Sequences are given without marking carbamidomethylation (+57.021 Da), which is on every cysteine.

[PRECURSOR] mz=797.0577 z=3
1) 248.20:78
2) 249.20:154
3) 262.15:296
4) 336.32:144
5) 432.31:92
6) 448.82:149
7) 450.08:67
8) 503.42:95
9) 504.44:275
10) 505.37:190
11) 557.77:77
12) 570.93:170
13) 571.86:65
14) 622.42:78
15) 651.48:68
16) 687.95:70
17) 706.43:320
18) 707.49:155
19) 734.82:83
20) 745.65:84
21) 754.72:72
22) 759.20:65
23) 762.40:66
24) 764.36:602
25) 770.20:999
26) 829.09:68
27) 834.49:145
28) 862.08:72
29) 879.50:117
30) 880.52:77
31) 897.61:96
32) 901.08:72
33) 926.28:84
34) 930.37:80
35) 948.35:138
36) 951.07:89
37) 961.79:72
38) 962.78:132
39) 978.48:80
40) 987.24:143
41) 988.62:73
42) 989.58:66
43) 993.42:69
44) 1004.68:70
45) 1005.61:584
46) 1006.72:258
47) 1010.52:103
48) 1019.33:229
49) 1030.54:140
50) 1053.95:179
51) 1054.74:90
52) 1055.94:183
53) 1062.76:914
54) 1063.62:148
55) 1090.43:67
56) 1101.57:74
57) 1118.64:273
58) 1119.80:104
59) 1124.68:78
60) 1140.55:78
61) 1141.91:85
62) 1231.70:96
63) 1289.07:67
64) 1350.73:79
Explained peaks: 262.15 (y2 +SR); 504.44 (y4 +LE); 706.43 (y6 +SD); 834.49 (y7 +K); 1005.61 (y9 +GN); 503.42 (y9 2+); 1118.64 (y10 +I); 1231.70 (y11 +L); 1019.33 (y18 2+); 1062.76 (y19 2+ +S); 988.62 (y9-NH3); 1101.57 (y10-NH3); 248.20 (b2-H2O); 249.20 (b2-NH3); 1140.55 (b10-H2O); 570.93 (b10-H2O 2+); 707.49 (y6 13C); 1006.72 (y9 13C); 1119.80 (y10 13C)
Best hit: QHSNSNM[Oxidation]VIMLIGNKSDLESR
Probability correct: 0.65
Not ruled out: QHSNSNMVIM[Oxidation]LIGNKSDLESR (prob. 0.35)
Too few site-determining ions to place the modification firmly.
Taxon: Sus scrofa

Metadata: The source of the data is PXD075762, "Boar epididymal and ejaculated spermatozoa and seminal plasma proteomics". Derived from Sus scrofa domesticus. Conditions of this sample: strain: Pietrain; material: epididymal spermatozoa; health: mature fertile; fraction: gel band 14; extract: SDS extraction, SDS-PAGE in-gel tryptic digest. Proteolysis was carried out with trypsin. The mass spectrometer used was LTQ Orbitrap Velos, with CID as the fragmentation method. Fragment m/z values are accurate only to about 0.5.